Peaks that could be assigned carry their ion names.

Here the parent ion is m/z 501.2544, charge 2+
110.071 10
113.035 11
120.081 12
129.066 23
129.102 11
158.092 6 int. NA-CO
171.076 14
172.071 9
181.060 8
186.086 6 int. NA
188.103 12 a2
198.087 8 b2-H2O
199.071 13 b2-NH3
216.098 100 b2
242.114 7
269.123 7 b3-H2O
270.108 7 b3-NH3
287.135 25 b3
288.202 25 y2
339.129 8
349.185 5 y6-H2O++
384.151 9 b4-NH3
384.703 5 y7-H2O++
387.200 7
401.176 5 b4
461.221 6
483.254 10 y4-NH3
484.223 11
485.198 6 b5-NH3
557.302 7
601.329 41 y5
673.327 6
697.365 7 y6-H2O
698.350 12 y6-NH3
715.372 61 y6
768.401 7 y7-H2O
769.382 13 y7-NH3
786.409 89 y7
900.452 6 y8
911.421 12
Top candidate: TNANTPDRL (99%)
PTMs: none
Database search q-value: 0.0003
Species: Bos taurus
Residues the ladder does not order: T5-D7, R8-L9

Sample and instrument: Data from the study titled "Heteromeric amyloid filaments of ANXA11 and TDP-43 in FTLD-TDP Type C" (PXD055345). Sample species: Homo sapiens. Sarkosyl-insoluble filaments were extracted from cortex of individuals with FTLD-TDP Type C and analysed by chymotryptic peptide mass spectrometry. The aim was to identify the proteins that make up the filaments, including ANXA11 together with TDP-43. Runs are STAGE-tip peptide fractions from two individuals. Sample conditions: material: prefrontal cortex, sarkosyl-insoluble filament extract; clinical group: FTLD-TDP type C; extract: sarkosyl-insoluble, chymotrypsin digest; fraction: 1. Peptides were generated by digestion with chymotrypsin. The instrument was Q Exactive Plus, and the fragmentation method was HCD.